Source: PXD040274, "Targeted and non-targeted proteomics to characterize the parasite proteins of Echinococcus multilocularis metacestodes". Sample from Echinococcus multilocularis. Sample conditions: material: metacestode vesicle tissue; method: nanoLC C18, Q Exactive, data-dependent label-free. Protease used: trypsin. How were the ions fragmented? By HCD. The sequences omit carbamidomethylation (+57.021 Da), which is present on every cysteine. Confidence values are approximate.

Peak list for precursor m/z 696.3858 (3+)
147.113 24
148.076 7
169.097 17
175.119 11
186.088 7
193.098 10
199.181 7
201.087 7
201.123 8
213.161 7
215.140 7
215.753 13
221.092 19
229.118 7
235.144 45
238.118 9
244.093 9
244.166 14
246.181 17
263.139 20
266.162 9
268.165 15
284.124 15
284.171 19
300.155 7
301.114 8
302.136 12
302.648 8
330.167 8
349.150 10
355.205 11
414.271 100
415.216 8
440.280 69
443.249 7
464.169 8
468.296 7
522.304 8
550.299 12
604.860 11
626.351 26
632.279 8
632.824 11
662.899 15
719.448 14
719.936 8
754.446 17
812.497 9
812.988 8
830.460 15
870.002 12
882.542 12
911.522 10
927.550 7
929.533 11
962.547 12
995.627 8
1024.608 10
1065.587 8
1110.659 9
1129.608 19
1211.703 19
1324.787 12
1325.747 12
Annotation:
y1: 147.113
y2: 246.181
y4: 414.271
y6: 626.351
y7: 754.446
y8: 882.542
y9: 995.627
y10: 1110.659
y11: 1211.703
y12: 1324.787
y12++: 662.899
y15++: 812.497
y16++: 870.002
y18++: 962.547
b2: 221.092
b3: 349.150
a2: 193.098
int PAV: 268.165
int DPA: 284.124
int GQD: 301.114
int DSV: 302.136
int LTD: 330.167
int DSVI: 415.216
int ILTD: 443.249
Interpretation: YGQDSVILTDIKKPDPAVK (0.99)
Modified residues: none
Theoretical neutral mass: 2086.1310 Da
Error: +2.2 ppm
Matched intensity: 44%
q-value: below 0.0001
Protein: L-threonine 3-dehydrogenase, mitochondrial (EmuJ_000511900, A0A068Y017)
Residues: 65-83
Neutral mass: 2086.136 Da
Order not fixed by the main ion series: S5-I7, P14-D15, P16-A17